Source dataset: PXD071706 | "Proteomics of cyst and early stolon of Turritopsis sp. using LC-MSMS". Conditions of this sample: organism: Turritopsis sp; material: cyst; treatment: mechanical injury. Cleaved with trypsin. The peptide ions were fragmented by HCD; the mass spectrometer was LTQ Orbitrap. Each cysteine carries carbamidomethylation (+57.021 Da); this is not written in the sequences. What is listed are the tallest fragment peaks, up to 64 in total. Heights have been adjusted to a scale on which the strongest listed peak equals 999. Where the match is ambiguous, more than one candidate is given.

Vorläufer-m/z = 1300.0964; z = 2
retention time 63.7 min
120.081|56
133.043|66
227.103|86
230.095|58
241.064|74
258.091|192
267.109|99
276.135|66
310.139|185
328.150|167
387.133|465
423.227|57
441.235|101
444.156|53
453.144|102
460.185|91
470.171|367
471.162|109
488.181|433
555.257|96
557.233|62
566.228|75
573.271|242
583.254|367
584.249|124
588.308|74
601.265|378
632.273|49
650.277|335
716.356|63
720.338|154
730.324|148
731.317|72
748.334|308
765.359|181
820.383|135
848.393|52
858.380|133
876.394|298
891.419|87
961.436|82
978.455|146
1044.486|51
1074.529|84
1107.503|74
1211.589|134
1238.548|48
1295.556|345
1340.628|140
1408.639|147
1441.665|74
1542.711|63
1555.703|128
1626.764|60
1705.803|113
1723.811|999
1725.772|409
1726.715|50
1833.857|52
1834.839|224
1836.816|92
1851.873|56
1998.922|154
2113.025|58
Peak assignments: b3+ 387.133 | y16+ 1725.772 | y12+ 1295.556 | y5+ 650.277 | b2+ 258.091 | y7+ 820.383 | b17+ 1836.816 | y8+ 891.419 | a1+ 133.043 | a2+ 230.095 | Imm-F 120.081 | y5-H2O+ 632.273
Call: CPEVLFQPSFVGM(ox)EAAGIHETTY
Estimated confidence: highly likely, 90%
Chemical formula: C116H171N27O37S2
Matched intensity: 23%
Bonds covered: 8 of 22
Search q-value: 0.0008
Measured neutral mass: 2598.178 Da